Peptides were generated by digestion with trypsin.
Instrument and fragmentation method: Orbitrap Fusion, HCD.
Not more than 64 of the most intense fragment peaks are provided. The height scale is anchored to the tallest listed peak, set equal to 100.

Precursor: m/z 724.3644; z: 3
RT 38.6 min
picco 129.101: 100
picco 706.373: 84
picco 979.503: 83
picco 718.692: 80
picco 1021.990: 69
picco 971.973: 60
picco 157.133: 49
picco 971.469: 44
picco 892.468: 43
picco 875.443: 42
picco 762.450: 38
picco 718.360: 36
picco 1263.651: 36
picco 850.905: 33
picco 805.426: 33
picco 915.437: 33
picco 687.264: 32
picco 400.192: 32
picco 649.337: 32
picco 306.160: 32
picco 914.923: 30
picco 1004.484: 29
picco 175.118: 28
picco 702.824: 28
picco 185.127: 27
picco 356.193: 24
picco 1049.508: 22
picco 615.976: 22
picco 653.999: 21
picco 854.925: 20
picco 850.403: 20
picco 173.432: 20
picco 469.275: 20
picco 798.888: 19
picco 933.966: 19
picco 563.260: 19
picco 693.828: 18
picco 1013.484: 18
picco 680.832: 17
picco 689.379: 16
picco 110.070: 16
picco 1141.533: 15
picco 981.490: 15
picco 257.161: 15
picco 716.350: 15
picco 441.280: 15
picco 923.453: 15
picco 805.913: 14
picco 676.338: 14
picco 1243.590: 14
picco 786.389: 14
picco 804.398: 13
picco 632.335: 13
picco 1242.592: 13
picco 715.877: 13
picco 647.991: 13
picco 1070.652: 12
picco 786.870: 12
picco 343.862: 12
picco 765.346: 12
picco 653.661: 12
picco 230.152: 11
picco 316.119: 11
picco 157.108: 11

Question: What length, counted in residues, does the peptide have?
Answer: The peptide is 18 residues long.

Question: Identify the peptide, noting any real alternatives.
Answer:
- KTLEEEAKTHEAQIQEMR, probability 99%

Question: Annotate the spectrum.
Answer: parent-NH3³⁺ (718.692) | y17²⁺ (1021.990) | y16²⁺+i (971.973) | y16²⁺ (971.469) | y7 (875.443) | parent-H2O³⁺ (718.360) | y14²⁺+i (850.905) | y2 (306.160) | y15²⁺ (914.923) | y8 (1004.484) | y1 (175.118) | y14²⁺ (850.403) | y4 (563.260) | y17-NH3²⁺ (1013.484) | immonium H (110.070) | y9 (1141.533) | y5 (676.338) | y10+i (1243.590) | y6-H2O (786.389) | y6 (804.398) | y10 (1242.592) | b2 (230.152) | y1-H2O (157.108)
Apparently also in the isolation window: AIGGGLSSVGGGSSTIK [z=2] - b2 (185.127) | b5 (356.193) | b6 (469.275) | y8 (706.373) | y10 (892.468) | y11 (979.503) | y15 (1263.651)